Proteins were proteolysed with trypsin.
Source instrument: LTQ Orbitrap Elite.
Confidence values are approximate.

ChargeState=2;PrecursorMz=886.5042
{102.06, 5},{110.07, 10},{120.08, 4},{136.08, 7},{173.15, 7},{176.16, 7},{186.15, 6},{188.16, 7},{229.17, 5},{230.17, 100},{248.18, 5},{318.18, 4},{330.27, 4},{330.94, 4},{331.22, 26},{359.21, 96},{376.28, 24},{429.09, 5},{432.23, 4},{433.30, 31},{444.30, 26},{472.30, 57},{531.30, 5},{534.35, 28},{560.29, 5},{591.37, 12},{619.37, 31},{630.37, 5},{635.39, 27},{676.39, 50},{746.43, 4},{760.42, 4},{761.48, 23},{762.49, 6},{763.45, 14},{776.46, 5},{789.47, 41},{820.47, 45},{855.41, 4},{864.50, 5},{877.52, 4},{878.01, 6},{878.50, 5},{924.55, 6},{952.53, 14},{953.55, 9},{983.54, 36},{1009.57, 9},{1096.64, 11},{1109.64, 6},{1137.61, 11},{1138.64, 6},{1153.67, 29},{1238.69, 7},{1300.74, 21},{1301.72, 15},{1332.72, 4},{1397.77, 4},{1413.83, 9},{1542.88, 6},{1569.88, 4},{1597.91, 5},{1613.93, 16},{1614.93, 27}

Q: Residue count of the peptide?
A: A total of 12 residues.

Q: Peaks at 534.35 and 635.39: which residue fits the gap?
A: The distance between the peaks is 101.04, which fits the residue mass of threonine (T), 101.05.

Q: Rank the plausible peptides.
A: (+229.16)-EIFGLYGQTTGK(+229.16)
Certainty: 0.99

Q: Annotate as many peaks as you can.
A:
m/z 120.08: F immonium
m/z 136.08: Y immonium
m/z 230.17: cleaved tag
m/z 318.18: internal IFG
m/z 331.22: a1+
m/z 359.21: b1+
m/z 376.28: y1+
m/z 433.30: y2+
m/z 444.30: a2+
m/z 472.30: b2+
m/z 534.35: y3+
m/z 591.37: a3+
m/z 619.37: b3+
m/z 635.39: y4+
m/z 676.39: b4+
m/z 761.48: a5+
m/z 763.45: y5+
m/z 789.47: b5+
m/z 820.47: y6+
m/z 952.53: b6+
m/z 983.54: y7+
m/z 1137.61: b8+

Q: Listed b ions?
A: b1, b2, b3, b4, b5, b6 and b8.

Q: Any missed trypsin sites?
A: There are none.